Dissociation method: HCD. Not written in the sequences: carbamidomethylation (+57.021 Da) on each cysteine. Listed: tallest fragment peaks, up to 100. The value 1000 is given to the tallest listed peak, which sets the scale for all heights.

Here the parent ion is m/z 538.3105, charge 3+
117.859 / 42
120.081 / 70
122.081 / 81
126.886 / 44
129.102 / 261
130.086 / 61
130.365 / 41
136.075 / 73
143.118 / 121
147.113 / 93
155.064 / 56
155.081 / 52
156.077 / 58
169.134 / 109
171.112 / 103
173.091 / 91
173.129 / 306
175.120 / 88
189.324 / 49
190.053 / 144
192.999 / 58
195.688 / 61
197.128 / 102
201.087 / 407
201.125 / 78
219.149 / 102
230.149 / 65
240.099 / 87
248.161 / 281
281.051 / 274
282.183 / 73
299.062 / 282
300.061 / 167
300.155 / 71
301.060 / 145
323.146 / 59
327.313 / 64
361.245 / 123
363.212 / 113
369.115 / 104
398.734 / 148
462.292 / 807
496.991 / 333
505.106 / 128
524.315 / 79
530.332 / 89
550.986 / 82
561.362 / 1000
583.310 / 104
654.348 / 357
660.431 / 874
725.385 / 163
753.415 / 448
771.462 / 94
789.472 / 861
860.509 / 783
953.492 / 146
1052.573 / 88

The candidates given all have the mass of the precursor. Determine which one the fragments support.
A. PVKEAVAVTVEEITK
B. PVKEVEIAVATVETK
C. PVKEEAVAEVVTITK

Chosen: C (PVKEEAVAEVVTITK).

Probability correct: 0.99
Fragment ions: 147.113 (y_1), 248.161 (y_2), 361.245 (y_3), 462.292 (y_4), 561.362 (y_5), 660.431 (y_6), 789.472 (y_7), 860.509 (y_8), 197.128 (b_2), 583.310 (b_5), 654.348 (b_6), 753.415 (b_7), 953.492 (b_9), 1052.573 (b_10), 129.102 (y_1-H2O), 130.086 (y_1-NH3), 230.149 (y_2-H2O), 771.462 (y_7-H2O), 169.134 (a_2), 143.118 (internal AV-CO), 171.112 (internal AV), 173.091 (internal EA-CO), 173.129 (internal VT-CO), 201.087 (internal EA), 201.125 (internal VT), 300.155 (internal EAV)